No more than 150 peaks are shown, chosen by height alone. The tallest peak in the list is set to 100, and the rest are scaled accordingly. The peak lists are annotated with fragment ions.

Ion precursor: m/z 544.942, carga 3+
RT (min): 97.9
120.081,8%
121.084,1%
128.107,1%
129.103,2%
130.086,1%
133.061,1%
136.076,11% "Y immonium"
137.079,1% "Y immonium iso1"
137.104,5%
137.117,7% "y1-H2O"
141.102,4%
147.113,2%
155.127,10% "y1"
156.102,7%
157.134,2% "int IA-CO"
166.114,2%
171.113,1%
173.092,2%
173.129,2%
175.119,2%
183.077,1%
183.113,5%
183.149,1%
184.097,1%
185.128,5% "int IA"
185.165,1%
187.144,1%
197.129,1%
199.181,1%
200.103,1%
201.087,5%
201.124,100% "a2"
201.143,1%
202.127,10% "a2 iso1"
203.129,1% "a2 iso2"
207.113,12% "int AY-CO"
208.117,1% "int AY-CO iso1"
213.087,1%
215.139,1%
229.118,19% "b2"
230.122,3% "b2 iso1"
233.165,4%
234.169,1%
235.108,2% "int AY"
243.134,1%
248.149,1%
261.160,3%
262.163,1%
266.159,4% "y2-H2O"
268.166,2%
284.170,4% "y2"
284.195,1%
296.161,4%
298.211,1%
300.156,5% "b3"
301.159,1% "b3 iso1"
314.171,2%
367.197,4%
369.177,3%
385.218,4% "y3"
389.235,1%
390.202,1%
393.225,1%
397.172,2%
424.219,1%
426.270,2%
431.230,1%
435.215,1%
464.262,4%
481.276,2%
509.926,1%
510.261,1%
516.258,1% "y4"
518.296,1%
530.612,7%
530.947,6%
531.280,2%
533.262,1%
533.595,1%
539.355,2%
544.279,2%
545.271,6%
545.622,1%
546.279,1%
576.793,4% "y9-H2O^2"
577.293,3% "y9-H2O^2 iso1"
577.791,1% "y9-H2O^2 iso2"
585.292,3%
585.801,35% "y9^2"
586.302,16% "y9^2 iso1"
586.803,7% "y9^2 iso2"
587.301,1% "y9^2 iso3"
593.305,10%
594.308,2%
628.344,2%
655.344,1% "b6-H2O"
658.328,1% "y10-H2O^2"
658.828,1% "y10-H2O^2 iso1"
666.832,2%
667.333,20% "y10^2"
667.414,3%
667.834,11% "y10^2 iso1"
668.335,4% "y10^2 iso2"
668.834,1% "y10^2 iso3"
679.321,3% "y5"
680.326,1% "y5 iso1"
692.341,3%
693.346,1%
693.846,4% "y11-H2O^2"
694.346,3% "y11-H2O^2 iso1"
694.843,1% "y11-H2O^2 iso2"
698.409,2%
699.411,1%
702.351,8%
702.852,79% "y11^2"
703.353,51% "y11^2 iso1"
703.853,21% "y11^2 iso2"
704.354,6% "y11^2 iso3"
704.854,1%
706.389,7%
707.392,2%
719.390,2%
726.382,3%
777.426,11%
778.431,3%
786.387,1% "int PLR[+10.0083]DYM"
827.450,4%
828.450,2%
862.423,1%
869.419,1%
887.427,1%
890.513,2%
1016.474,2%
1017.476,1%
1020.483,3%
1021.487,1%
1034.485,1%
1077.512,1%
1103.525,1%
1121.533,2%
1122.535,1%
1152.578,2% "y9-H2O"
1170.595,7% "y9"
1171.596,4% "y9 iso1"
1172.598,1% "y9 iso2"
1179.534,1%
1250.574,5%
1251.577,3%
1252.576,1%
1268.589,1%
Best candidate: DIAYPLR[+10.0083]DYMTEK[+8.0142]
Probability correct: 0.99
Intensity explained: 67%; Cleavages seen: 8 of 12; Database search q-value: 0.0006; Precursor neutral mass: 1631.804 Da; Order not shown by the fragments: D1-I2, P5-D8

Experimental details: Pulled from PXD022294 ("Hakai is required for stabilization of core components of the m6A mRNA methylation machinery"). Sampled organism(s): Drosophila melanogaster. Recorded for this sample: strain: S2R+; material: cells; silac mix: Hakai knockdown (heavy) vs lacZ control knockdown (light), forward. Protease for the digest: trypsin. Precursors were fragmented using HCD; instrument: Q Exactive Plus.